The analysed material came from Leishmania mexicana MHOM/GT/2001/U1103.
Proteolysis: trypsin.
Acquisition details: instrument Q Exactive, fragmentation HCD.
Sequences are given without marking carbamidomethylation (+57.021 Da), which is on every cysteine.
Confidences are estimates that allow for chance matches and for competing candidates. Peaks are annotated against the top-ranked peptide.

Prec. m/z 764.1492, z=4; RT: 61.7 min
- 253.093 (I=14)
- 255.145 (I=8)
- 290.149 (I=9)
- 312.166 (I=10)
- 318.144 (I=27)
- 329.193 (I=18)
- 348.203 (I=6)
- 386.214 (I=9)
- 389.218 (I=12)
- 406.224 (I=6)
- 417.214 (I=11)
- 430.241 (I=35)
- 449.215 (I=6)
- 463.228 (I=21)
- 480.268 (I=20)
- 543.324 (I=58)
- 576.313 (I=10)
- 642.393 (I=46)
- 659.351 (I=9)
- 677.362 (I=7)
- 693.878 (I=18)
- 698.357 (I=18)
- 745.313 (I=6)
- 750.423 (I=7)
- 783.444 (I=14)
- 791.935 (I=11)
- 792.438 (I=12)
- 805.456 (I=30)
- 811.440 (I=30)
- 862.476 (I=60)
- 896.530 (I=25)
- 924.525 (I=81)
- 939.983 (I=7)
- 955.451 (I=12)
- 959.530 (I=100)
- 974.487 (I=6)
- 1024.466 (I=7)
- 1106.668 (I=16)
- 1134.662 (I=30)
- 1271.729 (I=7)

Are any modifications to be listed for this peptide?
No, none to report.

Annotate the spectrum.
253.093 = int HD, 255.145 = y2-17, 312.166 = y3-17, 318.144 = int PGY, 329.193 = y3, 348.203 = int PLH, 386.214 = b4, 406.224 = b8^2, 417.214 = int PGYV, 430.241 = y4, 463.228 = int PLHD, 480.268 = y9^2, 543.324 = y5, 576.313 = int PLHDL, 642.393 = y6, 677.362 = int PLHDLT, 693.878 = b13^2, 698.357 = b7, 750.423 = b14^2, 783.444 = a8, 791.935 = b15-18^2, 792.438 = b15-18^2 M+1, 805.456 = y7, 811.440 = b8, 862.476 = y8, 896.530 = a9, 924.525 = b9, 939.983 = b17^2, 959.530 = y9, 1106.668 = a11, 1134.662 = b11, 1271.729 = b12

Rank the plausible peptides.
{"GTARPTNLLPLHDLTYDSEPGYVLTGPR": 0.99}

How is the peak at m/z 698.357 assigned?
Assignment for m/z 698.357: b7, i.e. the first 7 residues (GTARPTN), charge 1+.